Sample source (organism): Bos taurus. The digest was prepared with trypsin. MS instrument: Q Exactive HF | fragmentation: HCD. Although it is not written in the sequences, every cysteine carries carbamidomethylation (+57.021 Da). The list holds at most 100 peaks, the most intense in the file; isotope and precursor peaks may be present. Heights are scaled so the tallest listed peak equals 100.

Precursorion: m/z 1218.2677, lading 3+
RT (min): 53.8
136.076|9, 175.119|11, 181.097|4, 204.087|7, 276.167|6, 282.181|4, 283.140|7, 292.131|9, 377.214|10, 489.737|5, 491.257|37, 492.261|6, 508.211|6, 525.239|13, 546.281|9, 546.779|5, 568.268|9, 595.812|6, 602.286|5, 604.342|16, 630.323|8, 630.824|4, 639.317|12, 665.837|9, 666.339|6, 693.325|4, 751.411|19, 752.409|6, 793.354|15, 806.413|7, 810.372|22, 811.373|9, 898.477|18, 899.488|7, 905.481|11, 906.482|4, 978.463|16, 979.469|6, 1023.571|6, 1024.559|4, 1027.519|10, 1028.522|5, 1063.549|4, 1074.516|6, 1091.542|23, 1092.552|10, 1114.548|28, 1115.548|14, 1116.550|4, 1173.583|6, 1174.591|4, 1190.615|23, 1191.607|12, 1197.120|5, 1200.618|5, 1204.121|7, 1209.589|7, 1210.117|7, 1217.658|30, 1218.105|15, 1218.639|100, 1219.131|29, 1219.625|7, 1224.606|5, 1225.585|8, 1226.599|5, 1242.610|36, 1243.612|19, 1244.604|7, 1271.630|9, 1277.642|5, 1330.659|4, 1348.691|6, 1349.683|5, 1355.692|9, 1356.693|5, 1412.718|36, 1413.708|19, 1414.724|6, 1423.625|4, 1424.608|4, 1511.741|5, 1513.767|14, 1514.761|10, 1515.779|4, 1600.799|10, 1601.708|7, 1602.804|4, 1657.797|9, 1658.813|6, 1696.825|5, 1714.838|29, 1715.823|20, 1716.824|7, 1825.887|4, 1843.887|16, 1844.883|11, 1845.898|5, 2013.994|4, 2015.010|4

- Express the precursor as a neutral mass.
  Multiplying (m/z − 1.00728) by 3 gives a neutral mass of 3651.781 Da.

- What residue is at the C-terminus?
  Residue: arginine (R).

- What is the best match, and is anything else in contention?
  1. VGEPGQAGNPALVSAYGAGLEGGSTGIQSEFFINTTR: confident

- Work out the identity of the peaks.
  y1 175.12
y2 276.17
y3 377.21
y4 491.26
y5 604.34
y6 751.41
y7 898.48
y8 1027.52
y9 1114.55
y10 1242.61
y11 1355.69
y12 1412.72
y13 1513.77
y14 1600.80
y15 1657.80
y16 1714.84
y17 1843.89
y19 2013.99
b6 568.27
b7 639.32
b9 810.37
b11 978.46
b12 1091.54
b13 1190.62
b14 1277.64
b15 1348.69
b16 1511.74
b19 1696.83
y10-H2O 1224.61
y10-NH3 1225.59
y17-H2O 1825.89
b9-NH3 793.35
b12-NH3 1074.52
b13-NH3 1173.58
b15-H2O 1330.66
a12 1063.55
PAL internal 282.18
PGQ internal 283.14
AYG internal 292.13
PGQAGN internal 525.24
immonium Y 136.08
y4 isotope 492.26
y6 isotope 752.41
b9 isotope 811.37
y7 isotope 899.49
b11 isotope 979.47
y8 isotope 1028.52
b12 isotope 1092.55
y9 isotope 1115.55
y9 2nd isotope 1116.55
b13-NH3 isotope 1174.59
y10-NH3 isotope 1226.60
y10 isotope 1243.61
b15 isotope 1349.68
y11 isotope 1356.69
y13 isotope 1514.76
y15 isotope 1658.81
y17 isotope 1844.88
y17 2nd isotope 1845.90
y19 isotope 2015.01

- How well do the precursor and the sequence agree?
  Computed m/z 1218.2674, giving +0.2 ppm error.